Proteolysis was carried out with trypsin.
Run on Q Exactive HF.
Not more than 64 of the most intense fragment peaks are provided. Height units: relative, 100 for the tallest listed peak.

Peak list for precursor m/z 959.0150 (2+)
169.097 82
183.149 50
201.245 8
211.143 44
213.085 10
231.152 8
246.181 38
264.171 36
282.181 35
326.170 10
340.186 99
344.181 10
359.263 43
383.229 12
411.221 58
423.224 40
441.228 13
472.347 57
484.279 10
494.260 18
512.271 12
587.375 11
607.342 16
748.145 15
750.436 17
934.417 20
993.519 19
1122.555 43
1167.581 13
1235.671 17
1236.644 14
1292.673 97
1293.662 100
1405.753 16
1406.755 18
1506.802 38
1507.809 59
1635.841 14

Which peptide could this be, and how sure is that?
APLETLGLENEYDILVK [0.99]

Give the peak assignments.
169.097 b2 | 183.149 int PL-CO | 211.143 int PL | 246.181 y2 | 264.171 b3-H2O | 282.181 b3 | 326.170 int LET-H2O | 340.186 int PLE | 344.181 int LET | 359.263 y3 | 383.229 a4 | 411.221 b4 | 472.347 y4 | 494.260 b5-H2O | 512.271 b5 | 587.375 y5 | 607.342 b6-H2O | 750.436 y6 | 993.519 y8 | 1122.555 y9 | 1167.581 b11 | 1292.673 y11 | 1405.753 y12 | 1406.755 y12 isotope | 1506.802 y13 | 1507.809 y13 isotope | 1635.841 y14

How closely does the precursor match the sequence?
The expected m/z is 959.0144, making the error +0.6 ppm.

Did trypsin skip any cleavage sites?
Count: 0.

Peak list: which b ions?
b2, b3, b4, b5 and b11.

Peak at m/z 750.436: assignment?
Ion y6 is the peak at m/z 750.436: the last 6 residues (YDILVK), charge 1+.